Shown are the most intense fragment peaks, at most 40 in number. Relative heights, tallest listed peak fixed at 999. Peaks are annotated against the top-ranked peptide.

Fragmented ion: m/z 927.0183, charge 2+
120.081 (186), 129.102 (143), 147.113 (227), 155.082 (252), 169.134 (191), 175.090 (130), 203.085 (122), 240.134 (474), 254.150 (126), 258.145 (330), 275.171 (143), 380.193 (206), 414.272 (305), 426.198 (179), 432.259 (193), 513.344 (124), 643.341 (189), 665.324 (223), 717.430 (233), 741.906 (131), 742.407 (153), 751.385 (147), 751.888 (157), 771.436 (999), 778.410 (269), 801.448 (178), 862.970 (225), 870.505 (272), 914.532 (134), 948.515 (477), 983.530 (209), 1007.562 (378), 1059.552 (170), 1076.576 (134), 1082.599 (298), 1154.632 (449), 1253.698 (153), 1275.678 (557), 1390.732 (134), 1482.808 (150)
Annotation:
147.113  y1+
432.259  y3+
771.436  y6+
870.505  y7+
1007.562  y8+
1154.632  y9+
1253.698  y10+
1482.808  y12+
741.906  y12++
258.145  b3+
983.530  b9+
1082.599  b10+
129.102  y1-H2O+
240.134  b3-H2O+
120.081  immonium F
742.407  y12++ 13C
Possible identities: {"ASVITQVFHVPLEERK": "confident"}
Modifications: none; Chemical formula: C84H137N23O24; Theoretical neutral mass: 1852.0207 Da; Share of listed intensity explained: 49%; Cleavages seen: 9 of 15; Taxon: Homo sapiens

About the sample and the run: Sampled organism(s): Homo sapiens. Conditions of this sample: method: Q Exactive, LC-MS/MS. The peptides result from digestion with trypsin. Fragmentation method: HCD.